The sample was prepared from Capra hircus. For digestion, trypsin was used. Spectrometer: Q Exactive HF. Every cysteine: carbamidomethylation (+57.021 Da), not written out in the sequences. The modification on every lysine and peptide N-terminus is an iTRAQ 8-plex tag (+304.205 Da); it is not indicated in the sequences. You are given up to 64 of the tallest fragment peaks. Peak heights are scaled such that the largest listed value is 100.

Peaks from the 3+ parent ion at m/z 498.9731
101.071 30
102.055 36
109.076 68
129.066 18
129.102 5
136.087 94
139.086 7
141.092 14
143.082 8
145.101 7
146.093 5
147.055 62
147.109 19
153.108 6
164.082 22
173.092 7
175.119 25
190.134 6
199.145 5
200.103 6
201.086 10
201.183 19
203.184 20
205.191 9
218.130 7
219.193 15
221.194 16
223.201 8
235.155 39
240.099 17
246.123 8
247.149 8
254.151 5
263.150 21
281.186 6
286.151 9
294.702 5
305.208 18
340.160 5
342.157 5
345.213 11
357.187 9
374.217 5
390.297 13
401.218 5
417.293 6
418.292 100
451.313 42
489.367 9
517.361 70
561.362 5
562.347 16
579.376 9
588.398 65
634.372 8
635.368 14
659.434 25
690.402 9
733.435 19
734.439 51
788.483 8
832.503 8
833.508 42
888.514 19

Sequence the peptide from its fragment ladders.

The precursor ion (m/z 498.9731, charge 3+) has a neutral mass of 1493.897 Da.

Take a proton (1.007) as the start and read the b series from the N-terminus:
b1 418.292: +417.285 = L/I with the terminal +304.21
b2 517.361: +99.069 = V
b3 588.398: +71.037 = A
b4 659.434: +71.036 = A
b5 788.483: +129.049 = E
Remainder from the last b ion to MH+ minus water: 688.41 = a stretch that the mass alone does not identify

Putting the steps together: LVAAE[gap 688.41]. This is not a full sequence. L is written for L/I.

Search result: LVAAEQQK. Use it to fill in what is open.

QQK(+304.21) weighs 688.417, for the gap of 688.41.
Peptide mass: 1493.903 Da (calculated).

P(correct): 0.99
Peak assignments:
- b1+, 418.29
- b2+, 517.36
- b3+, 588.40
- y1+, 451.31
- imm(E), 102.06
- imm(Q), 101.07
- b4+, 659.43
- tag ion, 305.21
- y2-NH3+, 562.35
- a1+, 390.30
- a2+, 489.37
- y3-NH3+, 690.40
- y2+, 579.38
- b5+, 788.48
- y2-H2O+, 561.36